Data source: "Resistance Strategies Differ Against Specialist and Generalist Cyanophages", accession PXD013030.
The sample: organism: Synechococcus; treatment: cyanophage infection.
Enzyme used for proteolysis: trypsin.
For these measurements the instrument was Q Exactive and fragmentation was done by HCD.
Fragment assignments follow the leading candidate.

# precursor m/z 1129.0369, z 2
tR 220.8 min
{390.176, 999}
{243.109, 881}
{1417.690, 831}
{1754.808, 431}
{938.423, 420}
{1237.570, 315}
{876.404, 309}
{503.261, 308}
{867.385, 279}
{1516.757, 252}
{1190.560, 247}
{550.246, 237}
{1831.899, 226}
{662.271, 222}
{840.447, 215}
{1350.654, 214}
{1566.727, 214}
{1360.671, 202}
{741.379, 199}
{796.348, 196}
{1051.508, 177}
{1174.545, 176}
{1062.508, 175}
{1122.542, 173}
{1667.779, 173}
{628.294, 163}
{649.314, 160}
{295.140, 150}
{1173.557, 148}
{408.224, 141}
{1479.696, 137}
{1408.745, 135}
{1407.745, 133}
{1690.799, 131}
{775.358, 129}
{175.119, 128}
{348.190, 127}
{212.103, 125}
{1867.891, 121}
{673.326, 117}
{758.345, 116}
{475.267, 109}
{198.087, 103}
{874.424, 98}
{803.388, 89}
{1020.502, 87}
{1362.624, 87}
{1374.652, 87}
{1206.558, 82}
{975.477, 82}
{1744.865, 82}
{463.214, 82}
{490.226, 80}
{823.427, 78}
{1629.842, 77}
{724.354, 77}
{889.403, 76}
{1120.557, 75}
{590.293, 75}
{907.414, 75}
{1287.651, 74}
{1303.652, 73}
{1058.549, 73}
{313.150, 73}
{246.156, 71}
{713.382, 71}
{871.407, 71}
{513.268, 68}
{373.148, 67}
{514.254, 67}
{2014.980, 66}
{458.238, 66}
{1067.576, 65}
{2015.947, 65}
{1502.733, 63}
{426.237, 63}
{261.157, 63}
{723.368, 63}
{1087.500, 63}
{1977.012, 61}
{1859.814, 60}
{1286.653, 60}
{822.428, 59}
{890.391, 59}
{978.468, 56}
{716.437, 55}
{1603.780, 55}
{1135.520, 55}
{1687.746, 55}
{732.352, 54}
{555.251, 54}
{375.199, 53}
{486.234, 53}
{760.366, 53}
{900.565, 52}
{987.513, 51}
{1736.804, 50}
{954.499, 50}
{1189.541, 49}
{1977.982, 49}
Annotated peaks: 261.157 is y2+; 348.190 is y3+; 463.214 is y4+; 550.246 is y5+; 649.314 is y6+; 796.348 is y7+; 867.385 is y8+; 938.423 is y9+; 1051.508 is y10+; 1122.542 is y11+; 1237.570 is y12+; 1350.654 is y13+; 1479.696 is y14+; 1566.727 is y15+; 1667.779 is y16+; 1754.808 is y17+; 1867.891 is y18+; 243.109 is b2+; 390.176 is b3+; 503.261 is b4+; 590.293 is b5+; 907.414 is b8+; 1020.502 is b9+; 1135.520 is b10+; 1206.558 is b11+; 732.352 is y7-CH4SO+; 803.388 is y8-CH4SO+; 874.424 is y9-CH4SO+; 987.513 is y10-CH4SO+; 1058.549 is y11-CH4SO+; 1286.653 is y13-CH4SO+; 1502.733 is y15-CH4SO+; 775.358 is y15-NH3++; 1603.780 is y16-CH4SO+; 1736.804 is y17-H2O+; 373.148 is b3-NH3+; 486.234 is b4-NH3+; 673.326 is b6-H2O+; 760.366 is b7-H2O+; 889.403 is b8-H2O+; 890.391 is b8-NH3+; 1189.541 is b11-NH3+; 1690.799 is b16-NH3+; 475.267 is a4+; 1287.651 is y13-CH4SO+ isotope
Rank 1: (cam)-GQFISTSEIDALAAM(ox)VSDSNK
Confidence: 0.60
Observed mass: 2256.059 Da